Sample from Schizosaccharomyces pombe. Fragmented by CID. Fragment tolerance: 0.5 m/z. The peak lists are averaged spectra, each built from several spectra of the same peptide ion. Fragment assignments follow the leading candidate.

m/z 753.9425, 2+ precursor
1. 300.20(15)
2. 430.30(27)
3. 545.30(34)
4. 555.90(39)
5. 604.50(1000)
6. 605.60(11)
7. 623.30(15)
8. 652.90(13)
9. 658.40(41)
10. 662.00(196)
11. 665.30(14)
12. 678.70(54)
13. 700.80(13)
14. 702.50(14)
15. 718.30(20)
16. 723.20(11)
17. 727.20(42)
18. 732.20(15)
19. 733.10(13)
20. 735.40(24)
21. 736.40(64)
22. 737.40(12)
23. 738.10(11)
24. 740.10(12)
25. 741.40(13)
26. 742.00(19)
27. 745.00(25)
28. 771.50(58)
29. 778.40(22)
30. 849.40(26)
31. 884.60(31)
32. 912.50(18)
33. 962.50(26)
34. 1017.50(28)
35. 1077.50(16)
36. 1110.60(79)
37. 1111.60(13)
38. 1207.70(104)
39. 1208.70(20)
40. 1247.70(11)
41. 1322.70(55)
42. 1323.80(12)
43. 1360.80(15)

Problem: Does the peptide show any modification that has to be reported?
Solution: No reportable modification.

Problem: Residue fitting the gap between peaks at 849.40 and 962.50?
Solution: The gap is 113.10, which matches leucine or isoleucine (L/I), residue mass 113.08.

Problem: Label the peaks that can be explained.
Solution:
- y(4), 430.30
- y(5) +D, 545.30
- y(6) +I, 658.40
- y(7) +L, 771.50
- y(8) +I, 884.60
- y(10) +PE, 1110.60
- y(10)²⁺, 555.90
- y(11) +P, 1207.70
- y(11)²⁺, 604.50
- y(12) +D, 1322.70
- y(12)²⁺, 662.00
- b(6), 623.30
- b(7) +I, 736.40
- b(8) +L, 849.40
- b(9) +I, 962.50
- b(12) +DGL, 1247.70
- b(7)-H2O, 718.30
- p-H2O²⁺, 745.00
- b(7) M+1, 737.40
- y(10) M+1, 1111.60
- y(11) M+1, 1208.70
- y(12) M+1, 1323.80

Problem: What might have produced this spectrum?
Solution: LADPPEILIDGLIK
Posterior probability: 0.99

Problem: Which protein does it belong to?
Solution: DNA-directed RNA polymerase I subunit rpa49 (rpa49, O14086), residues 306 to 319.

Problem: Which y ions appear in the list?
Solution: y4, y5, y6, y7, y8, y10, y11 and y12.